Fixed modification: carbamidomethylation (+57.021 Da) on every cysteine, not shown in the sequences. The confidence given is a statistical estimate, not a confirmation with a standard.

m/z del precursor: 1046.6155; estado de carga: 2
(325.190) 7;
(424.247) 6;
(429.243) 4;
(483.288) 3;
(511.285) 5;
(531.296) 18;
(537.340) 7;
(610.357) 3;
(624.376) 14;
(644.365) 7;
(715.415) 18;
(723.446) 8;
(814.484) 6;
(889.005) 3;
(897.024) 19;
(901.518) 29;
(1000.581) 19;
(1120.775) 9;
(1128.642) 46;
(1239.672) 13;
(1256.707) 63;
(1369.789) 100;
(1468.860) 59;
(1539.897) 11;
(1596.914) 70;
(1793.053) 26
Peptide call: VLSPVGAVLQQVSVAIGGLER (prob. 99%)
Formula: C93H162N26O28
Mass error: +5.4 ppm
Intensity explained: 93%
Backbone bonds with an ion: 12 of 20
Measured neutral mass: 2091.216 Da
Order taken from the database: V1-S3, P4-V5, A15-I16, G17-R21
Fragment matches:
(325.190) 7 internal PVGA;
(424.247) 6 unassigned;
(429.243) 4 unassigned;
(483.288) 3 unassigned;
(511.285) 5 unassigned;
(531.296) 18 y5+;
(537.340) 7 internal PVGAVL;
(610.357) 3 unassigned;
(624.376) 14 b7+;
(644.365) 7 unassigned;
(715.415) 18 y7+;
(723.446) 8 b8+;
(814.484) 6 y8+;
(889.005) 3 unassigned;
(897.024) 19 y18++;
(901.518) 29 y9+;
(1000.581) 19 y10+;
(1120.775) 9 unassigned;
(1128.642) 46 y11+;
(1239.672) 13 y12-NH3+;
(1256.707) 63 y12+;
(1369.789) 100 y13+;
(1468.860) 59 y14+;
(1539.897) 11 y15+;
(1596.914) 70 y16+;
(1793.053) 26 y18+

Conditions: Organism of origin: Arabidopsis thaliana. Enzymatic digestion was performed using trypsin. Mass spectrometer: Q Exactive.